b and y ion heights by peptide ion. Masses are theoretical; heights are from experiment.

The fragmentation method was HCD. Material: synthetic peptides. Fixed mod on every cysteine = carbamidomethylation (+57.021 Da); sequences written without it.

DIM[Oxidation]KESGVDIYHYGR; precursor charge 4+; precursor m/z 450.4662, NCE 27
    175.119|0.20 <y1>
    229.118|0.26 <b2>
    232.140|0.09 <y2>
    266.635|0.20 <y4++>
    348.167|0.22 <y5++>
    376.154|0.05 <b3>
    395.204|0.25 <y3>
    404.709|0.29 <y6++>
    462.222|0.56 <y7++>
    475.237|0.12 <y12+++>
    511.756|0.16 <y8++>
    524.249|1.00 <y13+++>
    532.263|0.43 <y4>
    540.267|0.31 <y9++>
    583.783|0.30 <y10++>
    633.291|0.06 <b5>
    648.304|0.20 <y11++>
    695.326|0.33 <y5>
    712.352|0.07 <y12++>
    777.345|0.09 <b7>
    808.410|0.05 <y6>
    923.437|0.08 <y7>

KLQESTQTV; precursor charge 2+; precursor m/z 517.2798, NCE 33
    118.086|0.58 <y1>
    219.134|1.00 <y2>
    242.186|0.09 <b2>
    344.187|0.04 <b6++>
    347.193|0.04 <y3>
    370.245|0.26 <b3>
    458.740|0.17 <b8++>
    499.287|0.25 <b4>
    586.320|0.14 <b5>
    687.367|0.41 <b6>
    815.426|0.61 <b7>
    916.473|0.19 <b8>

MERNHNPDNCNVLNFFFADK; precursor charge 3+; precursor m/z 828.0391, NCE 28
    147.113|0.38 <y1>
    262.140|0.28 <y2>
    333.177|0.37 <y3>
    391.672|0.62 <b6++>
    480.245|0.42 <y4>
    497.712|0.68 <b8++>
    554.733|0.23 <b9++>
    627.314|0.32 <y5>
    668.293|0.47 <b5>
    691.770|0.80 <b11++>
    741.304|1.00 <b12++>
    774.382|0.33 <y6>
    782.336|0.99 <b6>
    797.846|0.30 <b13++>
    850.891|0.42 <y14++>
    854.868|0.26 <b14++>
    888.425|0.47 <y7>
    907.912|0.16 <y15++>
    928.402|0.24 <b15++>
    976.441|0.16 <y16++>
    1001.509|0.77 <y8>
    1100.578|0.19 <y9>
    1111.513|0.14 <y18++>
    1214.620|0.18 <y10>
    1374.651|0.17 <y11>

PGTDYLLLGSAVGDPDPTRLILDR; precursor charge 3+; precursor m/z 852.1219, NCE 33
    155.081|0.08 <b2>
    175.119|0.21 <y1>
    256.129|0.06 <b3>
    371.156|0.20 <b4>
    492.303|0.59 <y8++>
    534.219|0.10 <b5>
    598.343|1.00 <y10++>
    647.304|0.09 <b6>
    684.367|0.02 <y12++>
    760.388|0.10 <b7>
    769.420|0.03 <y14++>
    812.936|0.09 <y15++>
    841.447|0.38 <y16++>
    873.472|0.04 <b8>
    897.989|0.23 <y17++>
    954.531|0.23 <y18++>
    983.600|0.06 <y8>
    1011.073|0.11 <y19++>
    1092.605|0.07 <y20++>
    1195.679|0.05 <y10>
    1229.153|0.03 <y23++>

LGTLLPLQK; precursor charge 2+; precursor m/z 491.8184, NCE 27
    147.113|0.09 <y1>
    171.113|0.14 <b2>
    272.160|0.21 <b3>
    275.171|0.08 <y2>
    299.700|0.01 <y5++>
    356.242|0.03 <y6++>
    385.245|0.11 <b4>
    388.255|0.03 <y3>
    406.766|0.05 <y7++>
    485.308|1.00 <y4>
    498.329|0.03 <b5>
    595.381|0.01 <b6>
    598.392|0.65 <y5>
    711.476|0.30 <y6>
    812.524|0.18 <y7>
    836.524|0.01 <b8>
    869.545|0.39 <y8>

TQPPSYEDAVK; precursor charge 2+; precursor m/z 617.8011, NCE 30
    147.113|0.05 <y1>
    230.114|0.28 <b2>
    246.181|0.01 <y2>
    317.218|0.02 <y3>
    327.166|0.01 <b3>
    432.245|0.01 <y4>
    454.722|0.08 <y8++>
    503.248|1.00 <y9++>
    561.288|0.01 <y5>
    724.351|0.01 <y6>
    811.383|0.03 <y7>
    908.436|0.09 <y8>
    1005.489|0.38 <y9>

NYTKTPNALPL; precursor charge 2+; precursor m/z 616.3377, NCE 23
    132.102|0.01 <y1>
    229.155|1.00 <y2>
    278.114|0.05 <b2>
    342.239|0.02 <y3>
    379.161|0.01 <b3>
    410.203|0.01 <b7++>
    445.722|0.04 <b8++>
    502.264|0.01 <b9++>
    507.256|0.01 <b4>
    550.790|0.02 <b10++>
    608.304|0.02 <b5>
    624.372|0.01 <y6>
    705.357|0.01 <b6>
    725.419|0.01 <y7>
    819.400|0.01 <b7>
    853.514|0.02 <y8>
    890.437|0.05 <b8>
    954.562|0.07 <y9>
    1003.521|0.32 <b9>

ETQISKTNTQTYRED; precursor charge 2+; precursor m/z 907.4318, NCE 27
    231.098|0.05 <b2>
    359.156|0.70 <b3>
    419.188|0.15 <y3>
    472.240|0.29 <b4>
    559.272|0.16 <b5>
    582.252|0.16 <y4>
    671.815|0.22 <y11++>
    683.299|0.20 <y5>
    728.357|0.31 <y12++>
    776.392|0.20 <b13++>
    788.415|0.13 <b7>
    792.387|0.47 <y13++>
    811.358|0.09 <y6>
    840.913|0.46 <b14++>
    842.910|0.48 <y14++>
    902.458|0.06 <b8>
    912.406|0.19 <y7>
    1026.449|0.37 <y8>
    1127.496|1.00 <y9>
    1255.591|0.37 <y10>
    1342.623|0.88 <y11>
    1455.707|0.20 <y12>

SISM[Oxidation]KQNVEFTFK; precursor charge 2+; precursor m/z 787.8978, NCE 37
    147.113|1.00 <y1>
    201.123|0.91 <b2>
    288.155|0.25 <b3>
    294.181|0.81 <y2>
    395.229|0.51 <y3>
    403.197|0.06 <b7++>
    542.297|0.51 <y4>
    570.806|0.17 <y9++>
    671.340|0.31 <y5>
    744.382|0.08 <y12++>
    770.408|0.26 <y6>
    805.387|0.13 <b7>
    884.451|0.36 <y7>
    1012.510|0.26 <y8>
    1033.498|0.05 <b9>
    1140.605|0.22 <y9>

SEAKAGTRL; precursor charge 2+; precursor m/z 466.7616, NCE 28
    132.102|0.06 <y1>
    217.082|0.39 <b2>
    288.119|0.12 <b3>
    323.206|0.20 <y6++>
    358.724|0.86 <y7++>
    401.214|0.09 <b8++>
    416.214|0.04 <b4>
    423.246|0.09 <y8++>
    446.272|0.41 <y4>
    487.251|0.13 <b5>
    517.309|1.00 <y5>
    645.404|0.28 <y6>
    716.441|0.42 <y7>